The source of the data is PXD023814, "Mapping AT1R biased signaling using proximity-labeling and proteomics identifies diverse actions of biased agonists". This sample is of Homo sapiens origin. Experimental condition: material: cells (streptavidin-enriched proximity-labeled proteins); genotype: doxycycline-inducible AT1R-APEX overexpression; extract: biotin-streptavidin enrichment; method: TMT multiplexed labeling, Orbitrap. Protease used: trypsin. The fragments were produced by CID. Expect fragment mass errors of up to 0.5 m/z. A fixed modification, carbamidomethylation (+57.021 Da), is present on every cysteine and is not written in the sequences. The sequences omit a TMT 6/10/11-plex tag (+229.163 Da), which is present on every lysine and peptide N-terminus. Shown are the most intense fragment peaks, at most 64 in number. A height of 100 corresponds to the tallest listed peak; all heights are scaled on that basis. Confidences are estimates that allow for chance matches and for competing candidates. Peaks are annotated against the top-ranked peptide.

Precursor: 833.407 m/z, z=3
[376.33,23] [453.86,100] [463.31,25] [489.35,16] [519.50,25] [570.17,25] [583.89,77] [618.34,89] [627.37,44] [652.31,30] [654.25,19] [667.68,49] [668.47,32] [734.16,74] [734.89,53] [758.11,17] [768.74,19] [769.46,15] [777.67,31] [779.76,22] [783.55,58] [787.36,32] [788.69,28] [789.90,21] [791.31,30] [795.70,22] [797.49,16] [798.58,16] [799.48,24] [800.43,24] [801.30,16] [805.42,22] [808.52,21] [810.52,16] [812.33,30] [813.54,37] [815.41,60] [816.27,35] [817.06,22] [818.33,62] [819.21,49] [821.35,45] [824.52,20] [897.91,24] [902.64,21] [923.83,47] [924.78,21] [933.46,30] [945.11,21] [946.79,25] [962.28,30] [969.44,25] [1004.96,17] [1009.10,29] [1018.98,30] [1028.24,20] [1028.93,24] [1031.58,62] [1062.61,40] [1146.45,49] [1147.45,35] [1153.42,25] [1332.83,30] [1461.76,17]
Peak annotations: 489.35 = y4 | 652.31 = y5 | 815.41 = y6 | 1031.58 = y8 | 1146.45 = y9 | 1332.83 = y11 | 1461.76 = y12 | 654.25 = b4 | 791.31 = b5 | 453.86 = b6++ | 519.50 = b7++ | 583.89 = b8++ | 627.37 = b9++ | 734.16 = b11++ | 777.67 = b12++ | 923.83 = b14++ | 1062.61 = b16++ | 618.34 = b9-H2O++ | 816.27 = y6 isotope | 1147.45 = y9 isotope
Putative peptide: PITLHDMESVDSEYYNSLR
Match probability: 0.99
Modifications: only the fixed ones; Calculated mass: 2497.1998 Da; Organism: Homo sapiens; Stretches of unproven order: P1-L4, S17-R19